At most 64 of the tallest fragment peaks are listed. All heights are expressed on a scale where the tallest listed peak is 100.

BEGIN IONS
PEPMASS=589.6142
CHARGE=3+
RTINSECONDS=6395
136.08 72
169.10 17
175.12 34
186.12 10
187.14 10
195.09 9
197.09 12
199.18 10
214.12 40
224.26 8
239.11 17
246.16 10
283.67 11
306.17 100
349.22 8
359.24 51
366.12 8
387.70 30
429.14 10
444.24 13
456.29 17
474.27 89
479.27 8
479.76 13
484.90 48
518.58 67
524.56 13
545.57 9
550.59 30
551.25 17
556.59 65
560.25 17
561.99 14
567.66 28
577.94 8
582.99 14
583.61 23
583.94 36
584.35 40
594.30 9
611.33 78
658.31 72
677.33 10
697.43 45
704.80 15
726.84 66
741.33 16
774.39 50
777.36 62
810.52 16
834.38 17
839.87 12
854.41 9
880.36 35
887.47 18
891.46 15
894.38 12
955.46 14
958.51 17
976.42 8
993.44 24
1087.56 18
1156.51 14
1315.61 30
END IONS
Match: VNTHC(+125.05)EALYHDIAR [99%]
PTMs: N-ethylmaleimide on C5
Molecular formula: C76H115N23O24S
Calculated mass: 1765.8206 Da
Precursor mass error: +0.1 ppm
Cleavages seen: 13 of 13
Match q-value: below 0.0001
Source protein: Eukaryotic translation initiation factor 3 subunit A (eIF3a, Q9VN25)
Species: Drosophila melanogaster
Observed mass: 1765.821 Da
Fragment annotation:
  306.17 y5²⁺
  474.27 y4
  611.33 y5
  136.08 Imm-Y
  658.31 y10²⁺
  518.58 y12³⁺
  726.84 y11²⁺
  556.59 y13³⁺
  777.36 y12²⁺
  359.24 y3
  774.39 y6
  484.90 y11³⁺
  214.12 b2
  583.94 precursor-NH3³⁺
  880.36 b7
  175.12 y1
  1315.61 y10
  387.70 y6²⁺
  993.44 b8
  583.61 precursor-H2O³⁺
  1087.56 y9
  887.47 y7
  239.11 int. TH
  834.38 y13²⁺
  958.51 y8
  704.80 b11²⁺
  1156.51 b9
  479.76 y8²⁺
  444.24 y7²⁺
  197.09 b2-NH3
  246.16 y2
  429.14 int. C(+125.05)EA
  186.12 a2
  594.30 y5-NH3
  976.42 b8-NH3
  366.12 int. HC(+125.05)
Likely co-fragmented peptide: RIVSQLLTLM(+15.99)DGM(+15.99)KK, 3+, precursor 589.00. Ions: y4 479.27, b5 584.35, b6 697.43, y6 741.33, b7 810.52, y7 854.41, y8 955.46

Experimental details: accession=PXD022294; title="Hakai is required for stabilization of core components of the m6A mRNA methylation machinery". This one is from Drosophila melanogaster. Sample details: strain: S2R+; material: cells; genotype: control knockdown (lacZ dsRNA). Proteolysis: trypsin. Spectra from Q Exactive Plus, fragmentation method HCD.